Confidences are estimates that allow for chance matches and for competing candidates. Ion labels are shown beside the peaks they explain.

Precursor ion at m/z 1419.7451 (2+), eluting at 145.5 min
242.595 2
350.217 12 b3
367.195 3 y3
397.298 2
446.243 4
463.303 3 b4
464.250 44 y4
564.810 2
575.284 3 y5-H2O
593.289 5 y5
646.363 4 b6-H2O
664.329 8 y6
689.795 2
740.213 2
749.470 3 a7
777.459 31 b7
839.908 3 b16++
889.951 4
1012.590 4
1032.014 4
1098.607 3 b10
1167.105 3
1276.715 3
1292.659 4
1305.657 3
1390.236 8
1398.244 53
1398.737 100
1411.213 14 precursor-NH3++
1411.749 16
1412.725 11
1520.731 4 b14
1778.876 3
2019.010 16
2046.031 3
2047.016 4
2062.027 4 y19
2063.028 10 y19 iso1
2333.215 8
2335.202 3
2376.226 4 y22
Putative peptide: VIHLSNLPHSGYSDSAVLK(carb)LAEPYGK, 90%
Modified residues: carbamylation on K19 | Elemental formula: C128H200N34O39 | Matched intensity: 37% | Source protein: Matrin-3 (MATR3, P43243) | Precursor neutral mass: 2837.476 Da

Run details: Sample origin: Homo sapiens. Experimental condition: strain: LoVo. The sample was digested using trypsin. MS2 fragmentation method: HCD.